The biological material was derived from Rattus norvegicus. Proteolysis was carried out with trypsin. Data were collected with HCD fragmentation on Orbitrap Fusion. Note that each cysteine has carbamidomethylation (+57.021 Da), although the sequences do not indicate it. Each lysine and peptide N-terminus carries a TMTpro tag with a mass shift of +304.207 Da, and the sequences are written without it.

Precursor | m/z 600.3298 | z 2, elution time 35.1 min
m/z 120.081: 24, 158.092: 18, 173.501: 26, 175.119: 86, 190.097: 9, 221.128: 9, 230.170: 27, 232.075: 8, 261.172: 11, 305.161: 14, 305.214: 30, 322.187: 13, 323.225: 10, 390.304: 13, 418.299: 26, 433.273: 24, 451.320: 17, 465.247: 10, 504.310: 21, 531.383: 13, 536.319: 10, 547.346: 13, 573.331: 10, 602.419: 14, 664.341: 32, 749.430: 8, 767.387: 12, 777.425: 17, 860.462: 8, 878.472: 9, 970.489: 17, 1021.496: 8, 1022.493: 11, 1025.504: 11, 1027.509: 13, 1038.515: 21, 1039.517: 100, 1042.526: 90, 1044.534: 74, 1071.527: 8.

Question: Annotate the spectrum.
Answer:
175.12  y1
322.19  y2
536.32  y4
767.39  y6
433.27  b1
504.31  b2
664.34  b3
777.43  b4
878.47  b5
158.09  y1-NH3
305.16  y2-NH3
860.46  b5-H2O
749.43  a4
120.08  imm. F
305.21  whole tag

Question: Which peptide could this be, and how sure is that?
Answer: QACLTFR [99%]

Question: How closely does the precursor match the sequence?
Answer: That is an error of -0.2 ppm, since the calculated m/z is 600.3299.

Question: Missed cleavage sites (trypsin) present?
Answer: No missed cleavages.